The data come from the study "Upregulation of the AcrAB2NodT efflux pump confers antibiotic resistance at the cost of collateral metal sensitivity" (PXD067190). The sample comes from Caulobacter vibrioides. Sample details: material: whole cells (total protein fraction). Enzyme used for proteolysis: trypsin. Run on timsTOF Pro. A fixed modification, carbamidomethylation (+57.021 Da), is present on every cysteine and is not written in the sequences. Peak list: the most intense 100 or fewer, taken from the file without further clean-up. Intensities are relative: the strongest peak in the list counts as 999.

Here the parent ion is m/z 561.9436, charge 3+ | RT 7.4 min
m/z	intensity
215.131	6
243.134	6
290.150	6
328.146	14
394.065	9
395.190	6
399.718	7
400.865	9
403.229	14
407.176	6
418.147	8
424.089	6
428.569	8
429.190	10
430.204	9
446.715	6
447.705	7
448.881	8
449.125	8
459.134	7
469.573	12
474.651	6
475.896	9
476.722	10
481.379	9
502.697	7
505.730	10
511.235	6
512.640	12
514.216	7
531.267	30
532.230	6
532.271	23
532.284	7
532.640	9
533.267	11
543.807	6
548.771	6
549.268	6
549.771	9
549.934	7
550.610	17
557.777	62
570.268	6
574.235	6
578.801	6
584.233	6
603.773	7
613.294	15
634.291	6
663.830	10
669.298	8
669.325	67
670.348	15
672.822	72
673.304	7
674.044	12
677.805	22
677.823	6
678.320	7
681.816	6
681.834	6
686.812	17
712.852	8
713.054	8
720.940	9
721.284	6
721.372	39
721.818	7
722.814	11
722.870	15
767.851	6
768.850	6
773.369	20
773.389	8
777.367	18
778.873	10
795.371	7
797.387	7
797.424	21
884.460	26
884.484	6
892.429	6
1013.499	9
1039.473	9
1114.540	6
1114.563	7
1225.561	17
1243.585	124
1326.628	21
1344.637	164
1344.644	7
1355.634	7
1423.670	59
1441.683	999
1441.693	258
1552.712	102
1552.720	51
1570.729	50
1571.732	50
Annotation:
403.229	y3 +LDR
669.325	y5 +HE
797.424	y6 +K
884.460	y7 +S
1013.499	y8 +E
1114.540	y9 +T
557.777	y9^2
1243.585	y10 +E
1344.637	y11 +T
672.822	y11^2
448.881	y11^3
1441.693	y12 +P
1570.729	y13 +E
243.134	b2 +IE
548.771	y9-H2O^2
549.268	y9-NH3^2
613.294	y10-H2O^2
1326.628	y11-H2O
1423.670	y12-H2O
1552.720	y13-H2O
1571.732	y13 isotope
Candidates, best first:
1) IEPTETESKHELDR | firm, 99%
Mods: none; Calculated mass: 1682.8111 Da; Precursor error: -1.3 ppm; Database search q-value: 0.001; Source protein: Probable glycine dehydrogenase (decarboxylating) subunit 2 (gcvPB, Q9A354); Residues: 455-468; Measured neutral mass: 1682.809 Da; Peptide ends: one end was not made by the enzyme; Order not shown by the fragments: H10-E11, L12-R14